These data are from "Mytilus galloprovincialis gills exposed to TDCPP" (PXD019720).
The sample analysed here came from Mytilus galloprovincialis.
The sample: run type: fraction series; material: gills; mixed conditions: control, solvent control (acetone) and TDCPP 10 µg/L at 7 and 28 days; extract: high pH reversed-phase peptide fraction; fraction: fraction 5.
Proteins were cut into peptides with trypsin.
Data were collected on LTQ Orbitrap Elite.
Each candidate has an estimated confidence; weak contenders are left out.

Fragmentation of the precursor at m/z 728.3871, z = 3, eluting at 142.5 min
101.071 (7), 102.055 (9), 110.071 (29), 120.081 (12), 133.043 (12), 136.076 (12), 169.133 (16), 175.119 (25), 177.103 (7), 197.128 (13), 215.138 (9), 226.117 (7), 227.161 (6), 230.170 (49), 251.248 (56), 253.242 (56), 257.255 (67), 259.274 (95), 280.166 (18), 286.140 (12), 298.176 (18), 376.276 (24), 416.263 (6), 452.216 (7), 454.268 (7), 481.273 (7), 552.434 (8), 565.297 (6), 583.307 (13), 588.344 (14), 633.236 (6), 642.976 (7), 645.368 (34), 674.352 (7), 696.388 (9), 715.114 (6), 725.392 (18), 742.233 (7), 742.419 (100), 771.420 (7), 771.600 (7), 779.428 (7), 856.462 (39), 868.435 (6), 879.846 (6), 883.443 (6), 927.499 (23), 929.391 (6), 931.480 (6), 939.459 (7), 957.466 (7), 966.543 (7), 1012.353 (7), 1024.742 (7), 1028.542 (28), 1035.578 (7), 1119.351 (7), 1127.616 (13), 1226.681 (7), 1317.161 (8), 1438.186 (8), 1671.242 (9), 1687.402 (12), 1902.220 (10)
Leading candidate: LGDPVTITC(+57.02)VVTANPGATQIR (prob. 0.99)
Matched intensity: 40%
Precursor neutral mass: 2182.139 Da
Ion assignments: y1 = 175.119, y3 = 416.263, y5 = 588.344, y6 = 645.368, y7 = 742.419, y8 = 856.462, y9 = 927.499, y10 = 1028.542, y11 = 1127.616, y12 = 1226.681, b3 = 286.140, b6 = 583.307, b7 = 696.388, b9 = 957.466, y7-NH3 = 725.392, b6-H2O = 565.297, b8-H2O = 779.428, b9-H2O = 939.459, int. PGA = 226.117, int. PVT-H2O = 280.166, int. PVT = 298.176, immonium Q = 101.071, immonium C(cam) = 133.043